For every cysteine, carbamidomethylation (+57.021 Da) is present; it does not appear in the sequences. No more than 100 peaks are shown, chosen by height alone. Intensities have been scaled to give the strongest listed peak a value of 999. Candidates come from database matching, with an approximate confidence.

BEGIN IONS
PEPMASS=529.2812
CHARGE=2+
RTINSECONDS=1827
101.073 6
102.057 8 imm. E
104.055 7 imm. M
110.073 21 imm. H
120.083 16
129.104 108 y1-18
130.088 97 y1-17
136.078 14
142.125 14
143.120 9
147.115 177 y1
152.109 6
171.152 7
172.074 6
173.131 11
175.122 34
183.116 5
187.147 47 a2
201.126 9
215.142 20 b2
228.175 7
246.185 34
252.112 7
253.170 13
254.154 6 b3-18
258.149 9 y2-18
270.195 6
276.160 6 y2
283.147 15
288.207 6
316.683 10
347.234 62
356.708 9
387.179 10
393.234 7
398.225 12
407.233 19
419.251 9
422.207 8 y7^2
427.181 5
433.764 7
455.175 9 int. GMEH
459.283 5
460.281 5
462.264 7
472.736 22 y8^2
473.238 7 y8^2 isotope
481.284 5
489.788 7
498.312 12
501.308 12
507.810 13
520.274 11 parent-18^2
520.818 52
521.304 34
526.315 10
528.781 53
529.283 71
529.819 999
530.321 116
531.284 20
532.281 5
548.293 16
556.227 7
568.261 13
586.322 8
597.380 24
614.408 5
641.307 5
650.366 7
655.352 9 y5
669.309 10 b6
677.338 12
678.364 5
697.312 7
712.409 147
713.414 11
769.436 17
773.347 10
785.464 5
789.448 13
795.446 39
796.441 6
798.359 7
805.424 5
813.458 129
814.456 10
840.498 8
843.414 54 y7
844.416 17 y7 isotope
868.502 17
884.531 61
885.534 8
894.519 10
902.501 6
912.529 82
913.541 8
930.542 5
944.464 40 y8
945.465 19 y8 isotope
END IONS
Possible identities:
  ITGMEHIEK | 99%
Neutral mass: 1056.548 Da

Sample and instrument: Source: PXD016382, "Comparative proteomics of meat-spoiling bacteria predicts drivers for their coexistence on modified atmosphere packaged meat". The sample: material: bacterial cells; medium: meat simulation medium; time: exponential growth phase. The enzyme used for digestion was trypsin. Mass spectrometer Q Exactive HF-X, fragmentation HCD.